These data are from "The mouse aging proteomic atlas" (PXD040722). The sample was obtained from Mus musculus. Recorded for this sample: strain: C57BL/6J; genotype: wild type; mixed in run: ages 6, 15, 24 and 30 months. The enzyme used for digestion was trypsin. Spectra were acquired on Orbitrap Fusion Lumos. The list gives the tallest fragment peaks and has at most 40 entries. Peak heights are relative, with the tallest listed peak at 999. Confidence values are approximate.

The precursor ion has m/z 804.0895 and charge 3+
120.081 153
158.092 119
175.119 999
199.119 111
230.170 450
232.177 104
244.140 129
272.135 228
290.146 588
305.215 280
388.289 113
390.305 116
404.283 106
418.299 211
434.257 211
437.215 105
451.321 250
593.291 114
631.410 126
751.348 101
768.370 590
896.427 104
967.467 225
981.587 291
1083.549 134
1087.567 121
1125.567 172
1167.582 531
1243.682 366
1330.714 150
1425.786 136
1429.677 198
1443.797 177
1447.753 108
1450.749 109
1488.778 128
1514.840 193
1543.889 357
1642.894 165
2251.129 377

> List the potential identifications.
[TMTpro]-EK[TMTpro]DFDSLAQPSFFDR
Chance of being right: 0.99
Could also be: none found

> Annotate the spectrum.
y(1) = 175.119, y(6) = 768.370, y(2) = 290.146, y(10) = 1167.582, b(5) = 1243.682, b(3) = 981.587, whole tag = 305.215, y(2)-H2O = 272.135, y(8) = 967.467, b(1) = 434.257, y(12) = 1429.677, b(8) = 1514.840, b(7) = 1443.797, b(9) = 1642.894, imm. F = 120.081, b(6) = 1330.714, b(7)-H2O = 1425.786, y(1)-NH3 = 158.092, y(3) = 437.215, y(7) = 896.427, y(6)-NH3 = 751.348

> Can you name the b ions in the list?
b1, b3, b5, b6, b7, b8 and b9.

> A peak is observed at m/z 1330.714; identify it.
The annotation at m/z 1330.714 is b(6), which stands for the first 6 residues (EKDFDS), charge 1+.

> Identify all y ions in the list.
y1, y2, y3, y6, y7, y8, y10 and y12.

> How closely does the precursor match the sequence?
The calculated m/z equals 804.0893; accordingly, the error equals +0.2 ppm.